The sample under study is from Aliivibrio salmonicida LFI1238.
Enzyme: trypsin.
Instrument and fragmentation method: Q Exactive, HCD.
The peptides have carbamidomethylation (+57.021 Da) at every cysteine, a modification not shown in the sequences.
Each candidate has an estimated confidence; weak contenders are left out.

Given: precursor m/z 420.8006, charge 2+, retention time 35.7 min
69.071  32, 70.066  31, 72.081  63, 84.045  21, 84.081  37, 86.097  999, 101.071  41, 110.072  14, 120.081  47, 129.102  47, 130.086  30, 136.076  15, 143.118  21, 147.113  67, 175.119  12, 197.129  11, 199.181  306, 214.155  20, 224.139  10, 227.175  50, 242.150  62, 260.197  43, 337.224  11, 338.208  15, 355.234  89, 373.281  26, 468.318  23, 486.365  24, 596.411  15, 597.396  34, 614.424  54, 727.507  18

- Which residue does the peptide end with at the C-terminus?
  Lysine, written K.

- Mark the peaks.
  147.113 is y1, 260.197 is y2, 373.281 is y3, 486.365 is y4, 614.424 is y5, 727.507 is y6, 227.175 is b2, 355.234 is b3, 468.318 is b4, 129.102 is y1-18, 130.086 is y1-17, 597.396 is y5-17, 337.224 is b3-18, 338.208 is b3-17, 199.181 is a2, 214.155 is int IQ-28, 242.150 is int IQ, 84.045 is Imm-Q-17, 84.081 is Imm-K-17, 86.097 is Imm-L/I, 101.071 is Imm-Q

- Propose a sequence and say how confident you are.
  1. IIQLLLK, probability 95%

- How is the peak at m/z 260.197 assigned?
  The peak at m/z 260.197 belongs to y2, i.e. the last 2 residues (LK), charge 1+.